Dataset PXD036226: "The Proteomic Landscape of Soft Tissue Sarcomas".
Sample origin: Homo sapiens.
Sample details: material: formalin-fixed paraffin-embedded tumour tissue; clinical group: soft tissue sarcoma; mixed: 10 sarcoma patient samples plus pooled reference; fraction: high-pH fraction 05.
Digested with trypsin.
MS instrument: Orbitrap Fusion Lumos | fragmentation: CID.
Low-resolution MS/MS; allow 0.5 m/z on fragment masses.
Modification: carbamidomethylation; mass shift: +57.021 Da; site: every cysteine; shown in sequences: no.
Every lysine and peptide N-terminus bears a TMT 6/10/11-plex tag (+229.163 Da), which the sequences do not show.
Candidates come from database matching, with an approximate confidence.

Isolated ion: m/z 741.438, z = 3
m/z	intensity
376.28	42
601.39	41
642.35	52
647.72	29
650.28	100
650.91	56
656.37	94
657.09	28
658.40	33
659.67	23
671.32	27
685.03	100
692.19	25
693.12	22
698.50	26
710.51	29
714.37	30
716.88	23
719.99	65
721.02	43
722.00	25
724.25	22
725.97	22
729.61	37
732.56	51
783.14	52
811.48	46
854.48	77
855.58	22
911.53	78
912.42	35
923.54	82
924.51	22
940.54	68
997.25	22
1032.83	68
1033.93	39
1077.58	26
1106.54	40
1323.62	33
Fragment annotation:
376.28 → y1 +K
601.39 → y4 +PAG
658.40 → y5 +G
854.48 → y7 +PV
911.53 → y8 +G
650.28 → y12++
714.37 → y14++ +GA
940.54 → y20++
923.54 → b9
1077.58 → b11 +PG
656.37 → b13++ +PH
685.03 → b14++ +G
783.14 → b16++ +PV
811.48 → b17++ +G
724.25 → b15-H2O++ or b6
855.58 → y7 isotope
912.42 → y8 isotope
924.51 → b9 isotope
ID: IGPVGAAGAPGPHGPVGPAGK
How sure: 99%
PTMs: only the fixed ones
Elemental formula: C95[13C]8H166N26[15N]2O26
Monoisotopic mass: 2221.2737 Da
Matched intensity: 55%
Bonds covered: 9 of 20
Protein match: Collagen alpha-2(I) chain (COL1A2, P08123)
Order not shown by the fragments: G2-A7, G8-A9, P10-G11, P12-H13, P15-V16, P18-G20